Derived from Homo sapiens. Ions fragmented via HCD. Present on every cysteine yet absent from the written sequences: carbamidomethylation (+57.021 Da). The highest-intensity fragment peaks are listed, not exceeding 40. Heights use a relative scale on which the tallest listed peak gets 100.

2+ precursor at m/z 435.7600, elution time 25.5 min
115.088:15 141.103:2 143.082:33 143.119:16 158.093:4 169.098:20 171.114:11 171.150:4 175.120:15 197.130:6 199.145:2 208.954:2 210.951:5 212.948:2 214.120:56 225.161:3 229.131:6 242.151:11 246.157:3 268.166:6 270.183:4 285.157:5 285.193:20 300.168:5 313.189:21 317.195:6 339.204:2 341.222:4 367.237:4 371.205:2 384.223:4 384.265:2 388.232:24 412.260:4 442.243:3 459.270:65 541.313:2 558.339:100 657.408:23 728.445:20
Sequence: AAAVVAAAAR (fairly high)
PTMs: none | Chemical formula: C37H67N13O11 | Error: -3.3 ppm | Intensity explained: 90% | From protein: Pseudouridylate synthase TRUB1 (TRUB1, Q8WWH5) | Precursor neutral mass: 869.505 Da | Stretches of unproven order: none
Annotation:
| m/z | ion |
|---|---|
| 175.120 | y1 |
| 246.157 | y2 |
| 317.195 | y3 |
| 388.232 | y4 |
| 459.270 | y5 |
| 558.339 | y6 |
| 657.408 | y7 |
| 728.445 | y8 |
| 143.082 | b2 |
| 214.120 | b3 |
| 313.189 | b4 |
| 412.260 | b5 |
| 158.093 | y1-17 |
| 229.131 | y2-17 |
| 300.168 | y3-17 |
| 371.205 | y4-17 |
| 442.243 | y5-17 |
| 541.313 | y6-17 |
| 115.088 | a2 |
| 285.193 | a4 |
| 384.265 | a5 |
| 143.119 | int(AV-28) |
| 171.114 | int(AV) |
| 171.150 | int(VV-28) |
| 199.145 | int(VV) |
| 242.151 | int(AAV) |
| 270.183 | int(AVV) |
| 285.157 | int(AAAA) |
| 341.222 | int(AAVV) |